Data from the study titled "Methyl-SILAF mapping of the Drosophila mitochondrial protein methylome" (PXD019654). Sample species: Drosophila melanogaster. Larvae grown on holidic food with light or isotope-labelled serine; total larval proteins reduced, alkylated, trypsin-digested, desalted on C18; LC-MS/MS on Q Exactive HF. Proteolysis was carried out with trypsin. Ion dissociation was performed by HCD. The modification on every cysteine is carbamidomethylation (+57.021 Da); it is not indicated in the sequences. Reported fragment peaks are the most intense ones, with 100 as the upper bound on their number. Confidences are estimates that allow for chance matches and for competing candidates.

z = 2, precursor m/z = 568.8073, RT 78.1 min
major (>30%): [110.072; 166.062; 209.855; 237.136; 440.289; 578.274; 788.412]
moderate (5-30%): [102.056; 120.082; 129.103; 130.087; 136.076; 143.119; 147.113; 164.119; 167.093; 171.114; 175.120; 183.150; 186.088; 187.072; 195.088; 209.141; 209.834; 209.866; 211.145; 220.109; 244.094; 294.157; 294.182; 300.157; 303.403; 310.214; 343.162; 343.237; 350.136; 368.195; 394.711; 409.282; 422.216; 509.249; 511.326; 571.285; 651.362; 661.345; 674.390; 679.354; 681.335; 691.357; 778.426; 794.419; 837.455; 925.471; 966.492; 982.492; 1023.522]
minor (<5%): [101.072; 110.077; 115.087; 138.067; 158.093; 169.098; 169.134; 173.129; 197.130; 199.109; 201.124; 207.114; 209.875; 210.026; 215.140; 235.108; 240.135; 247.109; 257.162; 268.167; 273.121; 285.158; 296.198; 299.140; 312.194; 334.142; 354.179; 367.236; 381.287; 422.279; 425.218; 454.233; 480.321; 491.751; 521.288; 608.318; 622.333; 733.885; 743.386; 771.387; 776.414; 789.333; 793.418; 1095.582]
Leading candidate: IGEYYAPPVK
Reliability: confident, 99%
Modifications: none
Formula: C55H81N11O15
Mass error: +7.6 ppm
Source protein: Nervana 3, isoform E (nrv3, M9PDX8)
Residues: 6-15
Species: Drosophila melanogaster
Precursor neutral mass: 1135.600 Da
Interpreted peaks: 102.06 (E immonium) | 129.10 (y1-H2O) | 130.09 (y1-NH3) | 136.08 (Y immonium) | 143.12 (a2) | 147.11 (y1) | 171.11 (b2) | 294.18 (PPV internal) | 300.16 (b3) | 343.24 (y3) | 350.14 (GEY internal) | 422.28 (y4-H2O) | 440.29 (y4) | 511.33 (y5) | 674.39 (y6) | 837.46 (y7) | 966.49 (y8) | 1023.52 (y9)